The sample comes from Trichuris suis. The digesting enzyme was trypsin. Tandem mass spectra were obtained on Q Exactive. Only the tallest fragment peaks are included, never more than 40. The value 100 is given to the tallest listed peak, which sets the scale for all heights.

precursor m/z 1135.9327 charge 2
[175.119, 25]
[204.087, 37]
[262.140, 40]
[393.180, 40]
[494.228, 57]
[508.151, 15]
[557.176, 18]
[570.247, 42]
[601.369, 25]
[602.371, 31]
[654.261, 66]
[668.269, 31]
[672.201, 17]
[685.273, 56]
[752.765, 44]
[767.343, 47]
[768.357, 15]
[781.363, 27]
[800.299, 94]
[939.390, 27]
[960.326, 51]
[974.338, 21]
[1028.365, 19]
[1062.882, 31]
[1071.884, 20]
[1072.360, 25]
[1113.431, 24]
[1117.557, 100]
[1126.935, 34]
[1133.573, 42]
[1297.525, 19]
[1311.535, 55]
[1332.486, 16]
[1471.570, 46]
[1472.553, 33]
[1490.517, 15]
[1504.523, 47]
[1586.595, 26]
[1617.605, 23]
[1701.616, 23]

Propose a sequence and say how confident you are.
1. KSC[+57.0215]GHDDC[+57.0215]PTC[+71.0371]GDIC[+57.0215]TMDK (prob. 90%)

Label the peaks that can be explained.
| m/z | ion |
|---|---|
| 262.140 | y2 |
| 393.180 | y3 |
| 494.228 | y4 |
| 508.151 | C[+57.0215]TMD internal |
| 570.247 | b5 |
| 654.261 | y5 |
| 685.273 | b6 |
| 752.765 | b13^2+ |
| 767.343 | y6 |
| 800.299 | b7 |
| 939.390 | y8 |
| 960.326 | b8 |
| 1028.365 | y17^2+ |
| 1062.882 | b18^2+ |
| 1071.884 | y18^2+ |
| 1113.431 | y9 |
| 1126.935 | prec-H2O^2+ |
| 1311.535 | y11 |
| 1332.486 | b11 |
| 1471.570 | y12 |
| 1504.523 | b13 |
| 1586.595 | y13 |
| 1617.605 | b14 |
| 1701.616 | y14 |